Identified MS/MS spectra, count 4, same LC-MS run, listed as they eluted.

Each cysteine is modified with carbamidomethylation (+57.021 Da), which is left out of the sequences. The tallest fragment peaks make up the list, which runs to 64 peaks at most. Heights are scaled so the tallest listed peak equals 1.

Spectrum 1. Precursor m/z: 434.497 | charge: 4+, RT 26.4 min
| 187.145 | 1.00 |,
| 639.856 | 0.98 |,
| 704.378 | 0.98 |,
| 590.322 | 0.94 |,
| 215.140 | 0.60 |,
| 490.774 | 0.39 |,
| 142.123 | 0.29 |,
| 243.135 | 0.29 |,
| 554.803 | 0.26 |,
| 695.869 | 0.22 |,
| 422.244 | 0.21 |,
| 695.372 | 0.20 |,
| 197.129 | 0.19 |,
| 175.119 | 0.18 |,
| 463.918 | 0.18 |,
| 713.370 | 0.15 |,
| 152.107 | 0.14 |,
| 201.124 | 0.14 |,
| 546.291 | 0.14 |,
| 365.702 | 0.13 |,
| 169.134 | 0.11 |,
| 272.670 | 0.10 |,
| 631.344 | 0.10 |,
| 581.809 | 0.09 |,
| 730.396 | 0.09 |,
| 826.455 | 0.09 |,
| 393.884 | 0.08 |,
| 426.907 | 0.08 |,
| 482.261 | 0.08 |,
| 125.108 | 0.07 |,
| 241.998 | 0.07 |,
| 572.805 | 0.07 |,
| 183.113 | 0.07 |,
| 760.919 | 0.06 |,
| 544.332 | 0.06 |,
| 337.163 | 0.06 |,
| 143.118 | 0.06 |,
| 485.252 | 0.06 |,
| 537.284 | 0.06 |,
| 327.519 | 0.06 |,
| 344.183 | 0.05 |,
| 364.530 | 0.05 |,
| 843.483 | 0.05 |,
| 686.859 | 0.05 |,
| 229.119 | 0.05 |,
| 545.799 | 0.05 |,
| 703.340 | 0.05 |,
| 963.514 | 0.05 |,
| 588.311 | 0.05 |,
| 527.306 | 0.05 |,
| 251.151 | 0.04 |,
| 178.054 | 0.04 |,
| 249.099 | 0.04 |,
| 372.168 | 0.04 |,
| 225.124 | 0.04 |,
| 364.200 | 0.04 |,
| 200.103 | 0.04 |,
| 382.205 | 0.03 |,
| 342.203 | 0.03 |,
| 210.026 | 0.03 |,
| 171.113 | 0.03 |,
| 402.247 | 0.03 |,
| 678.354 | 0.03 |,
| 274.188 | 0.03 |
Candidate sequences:
- LTLEVAQHLGENRVR - 99%
Cleavages seen: 11 of 14
Source protein: ATP synthase subunit beta (atpD, A0A0S4KNY5)
Organism: Candidatus Nitrospira
Fragment matches:
175.12  y1
274.19  y2
544.33  y4
272.67  y4(2+)
730.40  y6
365.70  y6(2+)
843.48  y7
422.24  y7(2+)
490.77  y8(2+)
327.52  y8(3+)
554.80  y9(2+)
590.32  y10(2+)
393.88  y10(3+)
639.86  y11(2+)
426.91  y11(3+)
704.38  y12(2+)
760.92  y13(2+)
215.14  b2
527.31  y4-17
713.37  y6-17
826.46  y7-17
963.51  y8-17
482.26  y8-17(2+)
545.80  y9-18(2+)
546.29  y9-17(2+)
581.81  y10-17(2+)
631.34  y11-17(2+)
695.37  y12-18(2+)
695.87  y12-17(2+)
197.13  b2-18
187.15  a2
143.12  internal VA-28
171.11  internal VA
200.10  internal AQ
201.12  internal EV-28
225.12  internal LE-18
229.12  internal EV
243.14  internal LE
251.15  internal HL
337.16  internal AQH
342.20  internal LEV
344.18  internal TLE

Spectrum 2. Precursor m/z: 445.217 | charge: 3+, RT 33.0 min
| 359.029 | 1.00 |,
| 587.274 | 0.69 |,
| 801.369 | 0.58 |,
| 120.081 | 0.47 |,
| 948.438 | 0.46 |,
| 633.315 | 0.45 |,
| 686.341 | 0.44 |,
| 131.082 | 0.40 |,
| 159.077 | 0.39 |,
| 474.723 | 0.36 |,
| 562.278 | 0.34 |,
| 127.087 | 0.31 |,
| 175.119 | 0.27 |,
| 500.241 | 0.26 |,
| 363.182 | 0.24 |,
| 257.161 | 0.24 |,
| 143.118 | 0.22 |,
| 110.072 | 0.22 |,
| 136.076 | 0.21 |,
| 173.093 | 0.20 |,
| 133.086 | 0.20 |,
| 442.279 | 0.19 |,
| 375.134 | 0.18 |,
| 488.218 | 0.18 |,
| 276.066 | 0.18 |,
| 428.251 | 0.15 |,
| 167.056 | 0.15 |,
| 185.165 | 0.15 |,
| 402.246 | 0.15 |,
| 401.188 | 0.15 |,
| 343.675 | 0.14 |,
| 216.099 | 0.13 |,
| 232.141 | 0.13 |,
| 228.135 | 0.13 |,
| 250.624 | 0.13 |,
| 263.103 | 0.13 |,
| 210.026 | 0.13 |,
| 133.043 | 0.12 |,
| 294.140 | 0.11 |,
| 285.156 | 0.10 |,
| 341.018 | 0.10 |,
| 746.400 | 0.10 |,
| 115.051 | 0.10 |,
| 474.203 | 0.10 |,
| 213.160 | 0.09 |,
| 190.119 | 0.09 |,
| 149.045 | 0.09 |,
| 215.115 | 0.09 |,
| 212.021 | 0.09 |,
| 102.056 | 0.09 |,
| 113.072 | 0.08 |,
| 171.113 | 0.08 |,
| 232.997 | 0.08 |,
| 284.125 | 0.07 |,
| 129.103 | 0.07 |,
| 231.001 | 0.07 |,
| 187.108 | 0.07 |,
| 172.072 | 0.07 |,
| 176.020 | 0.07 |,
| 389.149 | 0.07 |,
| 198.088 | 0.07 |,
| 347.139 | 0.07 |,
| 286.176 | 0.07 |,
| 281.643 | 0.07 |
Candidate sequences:
- TGGGLFDVSHMGR - 99%
Cleavages seen: 10 of 12
Source protein: Aminomethyltransferase (gcvT, A0A0S4KR72)
Organism: Candidatus Nitrospira
Fragment matches:
175.12  y1
232.14  y2
363.18  y3
500.24  y4
250.62  y4(2+)
587.27  y5
294.14  y5(2+)
686.34  y6
343.68  y6(2+)
801.37  y7
401.19  y7(2+)
948.44  y8
474.72  y8(2+)
159.08  b2
216.10  b3
215.12  y2-17
198.09  b3-18
131.08  a2
115.05  internal GG
143.12  internal GL-28
171.11  internal GL
172.07  internal GGG
187.11  internal VS
228.14  internal GGL
263.10  internal FD
285.16  internal GGGL
110.07  imm. H
120.08  imm. F

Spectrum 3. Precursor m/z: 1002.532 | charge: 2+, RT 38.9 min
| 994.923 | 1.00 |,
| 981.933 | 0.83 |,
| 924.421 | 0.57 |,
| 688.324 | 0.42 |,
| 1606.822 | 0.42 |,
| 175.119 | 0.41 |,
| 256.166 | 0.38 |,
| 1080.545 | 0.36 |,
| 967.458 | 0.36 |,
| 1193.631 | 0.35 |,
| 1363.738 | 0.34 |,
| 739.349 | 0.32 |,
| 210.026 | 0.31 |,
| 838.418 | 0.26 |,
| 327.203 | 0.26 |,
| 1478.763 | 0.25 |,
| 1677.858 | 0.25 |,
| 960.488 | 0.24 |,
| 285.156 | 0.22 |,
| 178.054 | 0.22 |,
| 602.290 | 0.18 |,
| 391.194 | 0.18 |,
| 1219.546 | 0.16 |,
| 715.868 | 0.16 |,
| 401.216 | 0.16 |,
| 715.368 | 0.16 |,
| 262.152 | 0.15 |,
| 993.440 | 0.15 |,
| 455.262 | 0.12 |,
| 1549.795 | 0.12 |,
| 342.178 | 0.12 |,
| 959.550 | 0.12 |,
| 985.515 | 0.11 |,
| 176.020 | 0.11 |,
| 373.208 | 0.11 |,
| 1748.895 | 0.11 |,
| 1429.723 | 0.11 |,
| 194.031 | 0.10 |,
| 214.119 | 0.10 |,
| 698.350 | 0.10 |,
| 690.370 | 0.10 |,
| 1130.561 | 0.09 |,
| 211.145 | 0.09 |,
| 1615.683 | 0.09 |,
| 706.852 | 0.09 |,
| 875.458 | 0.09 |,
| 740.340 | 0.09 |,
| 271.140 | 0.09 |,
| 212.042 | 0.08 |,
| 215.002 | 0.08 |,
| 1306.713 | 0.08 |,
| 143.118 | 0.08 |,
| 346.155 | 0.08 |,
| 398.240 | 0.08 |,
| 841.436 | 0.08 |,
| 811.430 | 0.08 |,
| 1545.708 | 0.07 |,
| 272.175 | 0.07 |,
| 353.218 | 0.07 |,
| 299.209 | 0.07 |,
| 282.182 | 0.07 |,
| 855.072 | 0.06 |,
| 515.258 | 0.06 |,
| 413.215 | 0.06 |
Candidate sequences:
- AAIAAGADGLLIEVHSNPER - 99%
Cleavages seen: 16 of 19
Source protein: Phospho-2-dehydro-3-deoxyheptonate aldolase (aroF, A0A0S4KUY1)
Organism: Candidatus Nitrospira
Fragment matches:
175.12  y1
401.22  y3
515.26  y4
602.29  y5
739.35  y6
838.42  y7
967.46  y8
1080.55  y9
1193.63  y10
1306.71  y11
1363.74  y12
1478.76  y13
1549.80  y14
1606.82  y15
1677.86  y16
1748.90  y17
256.17  b3
327.20  b4
398.24  b5
455.26  b6
698.35  b9
811.43  b10
299.21  a4
271.14  internal AAGA

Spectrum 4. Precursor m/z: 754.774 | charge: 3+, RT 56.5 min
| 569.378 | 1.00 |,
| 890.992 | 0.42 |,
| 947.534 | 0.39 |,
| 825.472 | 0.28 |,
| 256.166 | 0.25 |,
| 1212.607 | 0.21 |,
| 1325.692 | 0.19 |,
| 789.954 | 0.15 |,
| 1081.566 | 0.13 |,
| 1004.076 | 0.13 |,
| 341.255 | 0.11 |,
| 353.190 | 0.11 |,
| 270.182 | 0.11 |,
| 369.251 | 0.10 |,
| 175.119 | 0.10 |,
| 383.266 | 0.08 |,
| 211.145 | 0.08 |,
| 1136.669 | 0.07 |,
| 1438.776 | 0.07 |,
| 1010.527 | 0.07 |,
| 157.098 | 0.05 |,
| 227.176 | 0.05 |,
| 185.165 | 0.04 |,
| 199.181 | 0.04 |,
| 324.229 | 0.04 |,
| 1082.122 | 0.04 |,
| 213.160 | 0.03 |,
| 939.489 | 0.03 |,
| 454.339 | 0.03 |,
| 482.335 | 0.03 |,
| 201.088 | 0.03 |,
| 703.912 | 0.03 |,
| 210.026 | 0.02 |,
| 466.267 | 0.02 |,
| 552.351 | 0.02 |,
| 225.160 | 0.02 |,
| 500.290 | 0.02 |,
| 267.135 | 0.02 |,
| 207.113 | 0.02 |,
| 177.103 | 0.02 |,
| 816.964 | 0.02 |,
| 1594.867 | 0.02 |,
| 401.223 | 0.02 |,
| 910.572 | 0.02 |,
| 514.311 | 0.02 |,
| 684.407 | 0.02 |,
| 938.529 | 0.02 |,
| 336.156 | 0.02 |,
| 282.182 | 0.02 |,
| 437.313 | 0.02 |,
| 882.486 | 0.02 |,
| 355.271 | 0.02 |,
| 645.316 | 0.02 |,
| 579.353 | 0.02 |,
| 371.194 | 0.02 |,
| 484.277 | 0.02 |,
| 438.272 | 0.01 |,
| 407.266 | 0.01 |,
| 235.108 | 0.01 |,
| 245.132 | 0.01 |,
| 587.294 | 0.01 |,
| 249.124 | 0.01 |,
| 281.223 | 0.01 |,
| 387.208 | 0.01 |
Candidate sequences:
- VGVILMAATNRPEILDPALLR - 99%
Cleavages seen: 13 of 20
Source protein: ATP-dependent zinc metalloprotease FtsH (ftsH, A0A0S4KPD8)
Organism: Candidatus Nitrospira
Fragment matches:
175.12  y1
569.38  y5
910.57  y8
1136.67  y10
703.91  y12(2+)
825.47  y15(2+)
890.99  y16(2+)
947.53  y17(2+)
1004.08  y18(2+)
1082.12  y20(2+)
157.10  b2
256.17  b3
369.25  b4
482.34  b5
684.41  b7
789.95  b15(2+)
552.35  y5-17
816.96  y15-17(2+)
882.49  y16-17(2+)
938.53  y17-18(2+)
341.26  a4
454.34  a5
185.17  internal VI-28
199.18  internal IL-28
213.16  internal VI
227.18  internal IL
245.13  internal LM
270.18  internal GVI
282.18  internal PAL
383.27  internal GVIL
387.21  internal LMAA

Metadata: The analysed material came from Candidatus Nitrospira inopinata. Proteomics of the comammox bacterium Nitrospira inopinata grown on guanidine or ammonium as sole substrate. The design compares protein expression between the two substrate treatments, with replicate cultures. Cells lysed in urea/thiourea, reduced with DTT, alkylated with iodoacetamide, trypsin digested, desalted on C18 ZipTips; nanoLC-MS on Q Exactive HF, Orbitrap MS 350-1550 m/z at 120,000 resolution. The digesting enzyme was trypsin. Measured on Q Exactive HF (HCD).